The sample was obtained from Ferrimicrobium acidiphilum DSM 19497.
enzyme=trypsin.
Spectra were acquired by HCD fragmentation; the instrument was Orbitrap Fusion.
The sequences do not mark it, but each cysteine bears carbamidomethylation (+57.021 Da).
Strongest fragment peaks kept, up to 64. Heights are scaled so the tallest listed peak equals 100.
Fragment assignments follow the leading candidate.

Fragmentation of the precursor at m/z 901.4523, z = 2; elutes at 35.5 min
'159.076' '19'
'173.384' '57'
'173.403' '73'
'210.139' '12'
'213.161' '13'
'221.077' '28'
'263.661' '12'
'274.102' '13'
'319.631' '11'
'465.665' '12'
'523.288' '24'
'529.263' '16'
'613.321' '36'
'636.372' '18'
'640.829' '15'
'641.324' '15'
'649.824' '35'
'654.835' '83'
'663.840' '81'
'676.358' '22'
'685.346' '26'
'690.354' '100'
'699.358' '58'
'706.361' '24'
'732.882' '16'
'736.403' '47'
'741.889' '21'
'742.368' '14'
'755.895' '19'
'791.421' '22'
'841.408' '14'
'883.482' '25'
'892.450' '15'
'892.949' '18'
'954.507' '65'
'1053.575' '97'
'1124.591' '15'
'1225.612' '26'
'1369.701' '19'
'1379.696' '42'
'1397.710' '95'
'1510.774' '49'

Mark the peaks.
221.08  y2 +SD
213.16  b2 +VI
736.40  b7
883.48  b8 +F
954.51  b9 +A
1053.58  b10 +V
1225.61  b12 +GD
613.32  b12 2+
663.84  b13 2+ +T
1397.71  b14 +A
699.36  b14 2+
1510.77  b15 +L
755.90  b15 2+
791.42  b16 2+ +A
274.10  y3-H2O
649.82  y13-H2O 2+
654.84  b13-H2O 2+
1379.70  b14-H2O
690.35  b14-H2O 2+
892.45  precursor-H2O 2+
892.95  precursor-NH3 2+
159.08  int. AS

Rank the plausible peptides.
VIGSEHIFAVGDTALASD, firm